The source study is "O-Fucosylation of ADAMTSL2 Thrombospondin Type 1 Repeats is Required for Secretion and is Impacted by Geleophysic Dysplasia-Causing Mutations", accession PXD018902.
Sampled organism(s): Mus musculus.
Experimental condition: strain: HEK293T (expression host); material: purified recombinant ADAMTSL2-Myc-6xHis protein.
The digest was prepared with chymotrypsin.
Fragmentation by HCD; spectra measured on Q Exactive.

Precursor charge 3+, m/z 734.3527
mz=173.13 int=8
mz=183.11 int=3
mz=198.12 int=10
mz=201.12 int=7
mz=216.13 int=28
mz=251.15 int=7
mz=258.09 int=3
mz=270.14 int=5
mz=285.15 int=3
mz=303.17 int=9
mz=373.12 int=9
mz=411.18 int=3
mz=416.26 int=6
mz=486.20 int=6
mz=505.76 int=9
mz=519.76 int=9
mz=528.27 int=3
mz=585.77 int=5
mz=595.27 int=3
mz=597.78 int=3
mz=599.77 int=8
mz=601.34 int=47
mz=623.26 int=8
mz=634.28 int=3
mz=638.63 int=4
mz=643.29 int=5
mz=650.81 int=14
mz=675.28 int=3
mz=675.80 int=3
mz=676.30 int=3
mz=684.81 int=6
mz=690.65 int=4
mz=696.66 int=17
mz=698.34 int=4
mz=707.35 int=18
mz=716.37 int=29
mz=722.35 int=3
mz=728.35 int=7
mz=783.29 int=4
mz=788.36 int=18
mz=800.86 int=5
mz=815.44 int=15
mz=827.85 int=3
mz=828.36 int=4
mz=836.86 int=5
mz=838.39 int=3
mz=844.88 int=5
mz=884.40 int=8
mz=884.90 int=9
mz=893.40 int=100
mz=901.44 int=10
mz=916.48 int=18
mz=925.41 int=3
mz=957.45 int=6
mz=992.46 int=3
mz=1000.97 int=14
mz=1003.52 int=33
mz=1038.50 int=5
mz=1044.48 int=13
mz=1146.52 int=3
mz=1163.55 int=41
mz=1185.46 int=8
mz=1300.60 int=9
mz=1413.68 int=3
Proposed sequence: ISSKPC[Carbamidomethyl]DLHC[Carbamidomethyl]STVDGQRQL
Match confidence: secure
Chemical formula: C89H149N29O32S2 | Share of listed intensity explained: 87% | Cleavages seen: 13 of 18 | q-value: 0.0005 | Protein's organism: Mus musculus | Specificity: one end was not made by the enzyme
Identified fragments:
m/z 893.40: b16++
m/z 601.34: y5
m/z 1163.55: y10
m/z 1003.52: y9
m/z 716.37: y6
m/z 216.13: internal SK
m/z 916.48: y8
m/z 707.35: y12++
m/z 788.36: b7
m/z 696.66: y18+++
m/z 815.44: y7
m/z 650.81: y11++
m/z 1000.97: y17++
m/z 1044.48: y18++
m/z 198.12: internal SK-H2O
m/z 901.44: b8
m/z 519.76: b9++
m/z 1300.60: y11
m/z 303.17: internal SSK
m/z 373.12: internal PC[Carbamidomethyl]D
m/z 173.13: a2
m/z 599.77: b10++
m/z 623.26: internal PC[Carbamidomethyl]DLH
m/z 251.15: internal LH
m/z 201.12: b2
m/z 728.35: prec-H2O+++
m/z 486.20: internal PC[Carbamidomethyl]DL
m/z 684.81: b12-H2O++
m/z 957.45: y16++
m/z 844.88: y14++
m/z 270.14: b3-H2O
m/z 1038.50: b9
m/z 643.29: b11++
m/z 800.86: b14++
m/z 783.29: internal PC[Carbamidomethyl]DLHC[Carbamidomethyl]
m/z 638.63: y16+++
m/z 698.34: y12-H2O++
m/z 1146.52: y10-NH3
m/z 183.11: b2-H2O
m/z 1413.68: y12
m/z 992.46: y17-NH3++
m/z 634.28: b11-H2O++
m/z 411.18: internal LHC[Carbamidomethyl]
m/z 285.15: internal SSK-H2O
m/z 258.09: internal PC[Carbamidomethyl]